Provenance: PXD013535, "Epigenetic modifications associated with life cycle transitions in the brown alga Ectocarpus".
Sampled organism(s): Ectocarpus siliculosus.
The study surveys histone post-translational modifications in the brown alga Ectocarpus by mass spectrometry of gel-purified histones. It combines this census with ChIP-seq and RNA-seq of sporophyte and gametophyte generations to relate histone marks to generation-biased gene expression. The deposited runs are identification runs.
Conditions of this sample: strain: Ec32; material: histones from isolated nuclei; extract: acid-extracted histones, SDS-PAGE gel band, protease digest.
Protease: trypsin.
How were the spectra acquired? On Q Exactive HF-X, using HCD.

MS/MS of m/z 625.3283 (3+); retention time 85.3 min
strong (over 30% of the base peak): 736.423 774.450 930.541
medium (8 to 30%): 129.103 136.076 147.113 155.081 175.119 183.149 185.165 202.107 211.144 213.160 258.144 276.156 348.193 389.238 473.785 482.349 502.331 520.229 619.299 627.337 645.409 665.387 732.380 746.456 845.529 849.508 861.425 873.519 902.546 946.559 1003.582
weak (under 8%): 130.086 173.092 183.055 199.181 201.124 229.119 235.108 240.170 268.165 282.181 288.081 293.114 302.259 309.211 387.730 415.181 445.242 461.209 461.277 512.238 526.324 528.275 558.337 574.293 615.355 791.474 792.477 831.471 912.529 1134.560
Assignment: VLLDDAISSVELVNCQR, probability 0.99
Backbone bonds with an ion: 8 of 16; Precursor neutral mass: 1872.963 Da
Annotation: {"y1": 175.119, "a2": 185.165, "b2": 213.160, "y4": 520.229, "y5": 619.299, "b6": 627.337, "y6": 732.380, "y7": 861.425, "y10": 1134.560}